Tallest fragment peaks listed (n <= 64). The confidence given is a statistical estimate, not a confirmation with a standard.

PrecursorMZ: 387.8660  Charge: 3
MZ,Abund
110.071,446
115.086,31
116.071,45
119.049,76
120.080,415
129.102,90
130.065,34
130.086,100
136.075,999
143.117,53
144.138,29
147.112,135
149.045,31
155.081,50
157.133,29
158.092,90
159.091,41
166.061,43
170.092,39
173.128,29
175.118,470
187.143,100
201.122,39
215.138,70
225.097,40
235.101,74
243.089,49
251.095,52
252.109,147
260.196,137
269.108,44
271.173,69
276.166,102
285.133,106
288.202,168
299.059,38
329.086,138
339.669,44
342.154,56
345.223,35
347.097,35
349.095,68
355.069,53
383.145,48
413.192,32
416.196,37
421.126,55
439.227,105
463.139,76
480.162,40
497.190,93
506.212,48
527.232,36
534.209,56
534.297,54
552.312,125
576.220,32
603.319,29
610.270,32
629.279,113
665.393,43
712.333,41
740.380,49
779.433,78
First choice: NMHNLYTLR 99%
Elemental formula: C50H80N16O14S | Calculated monoisotopic mass: 1160.5761 Da | Precursor mass error: +0.1 ppm | Share of listed intensity explained: 51% | Cleavages seen: 5 of 8
Ion assignments:
imm. H: 110.07
imm. Y: 136.08
y1-NH3: 158.09
y1: 175.12
int TL-CO: 187.14
int TL: 215.14
int HN: 252.11
int MH: 269.11
y2-NH3: 271.17
y2: 288.20
b3: 383.15
b4-NH3: 480.16
b4: 497.19
y4-H2O: 534.30
y4: 552.31
b5: 610.27
y5: 665.39
y6: 779.43

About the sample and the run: Digestion enzyme: trypsin. The measurements were made on Q Exactive. The software merged each recognised isotope cluster into one peak at charge 1.